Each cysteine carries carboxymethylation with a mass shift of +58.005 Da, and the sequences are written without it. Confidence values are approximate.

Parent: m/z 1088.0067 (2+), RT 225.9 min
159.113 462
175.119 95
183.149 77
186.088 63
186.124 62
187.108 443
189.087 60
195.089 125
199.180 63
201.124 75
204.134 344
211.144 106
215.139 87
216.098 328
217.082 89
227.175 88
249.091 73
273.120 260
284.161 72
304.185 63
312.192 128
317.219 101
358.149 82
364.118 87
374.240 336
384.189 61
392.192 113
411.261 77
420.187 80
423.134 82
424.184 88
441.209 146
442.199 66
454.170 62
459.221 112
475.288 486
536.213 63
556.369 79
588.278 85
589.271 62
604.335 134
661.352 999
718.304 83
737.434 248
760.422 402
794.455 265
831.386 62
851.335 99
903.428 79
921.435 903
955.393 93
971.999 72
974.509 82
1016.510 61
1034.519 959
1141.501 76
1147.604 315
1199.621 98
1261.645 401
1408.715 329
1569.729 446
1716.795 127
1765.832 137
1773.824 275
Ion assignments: {"159.113": "a2", "186.088": "internal QG", "186.124": "y2-18", "187.108": "b2", "199.180": "internal IL-28", "204.134": "y2", "216.098": "internal SQ", "227.175": "internal IL", "273.120": "internal SQG", "317.219": "y3", "374.240": "y4", "384.189": "b4-18", "420.187": "internal SQGF", "423.134": "internal CFN", "441.209": "b5-18", "459.221": "b5", "475.288": "y5", "588.278": "b6-18", "604.335": "y6", "661.352": "y7", "760.422": "y8", "903.428": "y9-18", "921.435": "y9", "1016.510": "y10-18", "1034.519": "y10", "1141.501": "b10", "1147.604": "y11", "1261.645": "y12", "1408.715": "y13", "1569.729": "y14", "1716.795": "y15", "1773.824": "y16"}
Peptide call: SVSQGFCFNILCVGETGLGK (0.99)
Calculated mass: 2174.0024 Da; Mass error: -1.6 ppm; Explained intensity: 75%; Bond coverage: 16 of 19; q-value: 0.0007; Precursor neutral mass: 2173.999 Da

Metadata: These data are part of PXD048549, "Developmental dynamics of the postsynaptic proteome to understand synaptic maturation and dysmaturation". The study's record names Callithrix jacchus and Mus musculus. Proteins were subjected to digestion with trypsin. Setup: Q Exactive HF-X, HCD.